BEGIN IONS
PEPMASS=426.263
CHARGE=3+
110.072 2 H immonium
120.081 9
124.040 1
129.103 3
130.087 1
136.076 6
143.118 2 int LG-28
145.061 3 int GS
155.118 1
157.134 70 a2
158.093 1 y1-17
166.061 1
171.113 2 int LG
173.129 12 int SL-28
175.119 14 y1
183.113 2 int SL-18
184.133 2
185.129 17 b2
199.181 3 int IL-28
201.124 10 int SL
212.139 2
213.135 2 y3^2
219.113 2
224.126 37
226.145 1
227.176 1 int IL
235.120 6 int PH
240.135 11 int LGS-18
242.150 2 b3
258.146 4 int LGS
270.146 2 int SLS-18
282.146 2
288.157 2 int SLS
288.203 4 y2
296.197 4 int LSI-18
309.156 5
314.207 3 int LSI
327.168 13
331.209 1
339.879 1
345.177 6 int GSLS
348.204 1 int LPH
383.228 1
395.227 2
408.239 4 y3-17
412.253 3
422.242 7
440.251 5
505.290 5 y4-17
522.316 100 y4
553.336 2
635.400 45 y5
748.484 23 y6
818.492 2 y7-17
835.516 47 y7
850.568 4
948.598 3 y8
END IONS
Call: ALGSLSILPHLR [99%]
PTMs: none | Theoretical neutral mass: 1275.7663 Da | Bond coverage: 10 of 11 | Neutral mass: 1275.767 Da

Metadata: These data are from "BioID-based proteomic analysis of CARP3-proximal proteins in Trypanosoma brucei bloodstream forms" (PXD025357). This sample is of Trypanosoma brucei origin. Sample details: material: cells; time: bloodstream form. The sample was digested using trypsin. The instrument used was Q Exactive. The peak lists were processed by MaxQuant, which moves fragments of known charge to their 1+ m/z.